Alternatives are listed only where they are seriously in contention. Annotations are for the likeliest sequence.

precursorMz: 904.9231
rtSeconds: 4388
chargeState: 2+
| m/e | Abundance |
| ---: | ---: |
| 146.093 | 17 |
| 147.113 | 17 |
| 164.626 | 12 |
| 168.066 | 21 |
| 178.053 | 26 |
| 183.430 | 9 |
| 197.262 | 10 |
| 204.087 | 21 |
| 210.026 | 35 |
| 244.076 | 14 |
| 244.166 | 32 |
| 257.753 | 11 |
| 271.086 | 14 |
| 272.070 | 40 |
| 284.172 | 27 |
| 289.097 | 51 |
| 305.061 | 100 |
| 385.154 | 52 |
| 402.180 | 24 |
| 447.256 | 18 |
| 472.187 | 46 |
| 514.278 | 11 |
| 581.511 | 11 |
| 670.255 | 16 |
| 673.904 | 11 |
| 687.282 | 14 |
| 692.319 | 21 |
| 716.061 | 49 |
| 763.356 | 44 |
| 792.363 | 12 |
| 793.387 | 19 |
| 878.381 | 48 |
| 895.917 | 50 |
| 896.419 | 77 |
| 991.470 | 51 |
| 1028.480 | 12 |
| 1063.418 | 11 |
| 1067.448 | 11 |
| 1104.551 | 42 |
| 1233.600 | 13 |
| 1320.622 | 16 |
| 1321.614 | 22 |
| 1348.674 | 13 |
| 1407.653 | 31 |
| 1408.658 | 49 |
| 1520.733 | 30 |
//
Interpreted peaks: y1+ +K (147.113); y2+ +H (284.172); y5+ +C[+57.0215]TF (692.319); y6+ +A (763.356); y7+ +D (878.381); y8+ +L (991.470); y9+ +L (1104.551); y10+ +E (1233.600); y11+ +S (1320.622); y12+ +S (1407.653); y13+ +L (1520.733); b2+ +QC[+57.0215] (289.097); b3+ +L (402.180); y4-H2O+ (514.278); b2-H2O+ (271.086); b2-NH3+ (272.070); b3-NH3+ (385.154); b4-NH3+ (472.187); b6-H2O+ (687.282); b9-H2O+ (1028.480); parent-H2O++ (895.917); parent-H2O++ 13C (896.419); y11+ 13C (1321.614); y12+ 13C (1408.658)
Assignment: QC[+57.0215]LSSELLDAC[+57.0215]TFHK
P(correct): 99%
Intensity explained: 63%
Bonds covered: 11 of 14
Protein match: Inhibitor of carbonic anhydrase (Inhca, Q9DBD0)
Location: 685-699
Precursor neutral mass: 1807.832 Da

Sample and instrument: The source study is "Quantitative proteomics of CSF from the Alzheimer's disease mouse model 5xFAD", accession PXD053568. Sampled organism(s): Mus musculus. Recorded for this sample: material: cerebrospinal fluid. Digestion protease: trypsin. Acquisition: HCD on Q Exactive HF.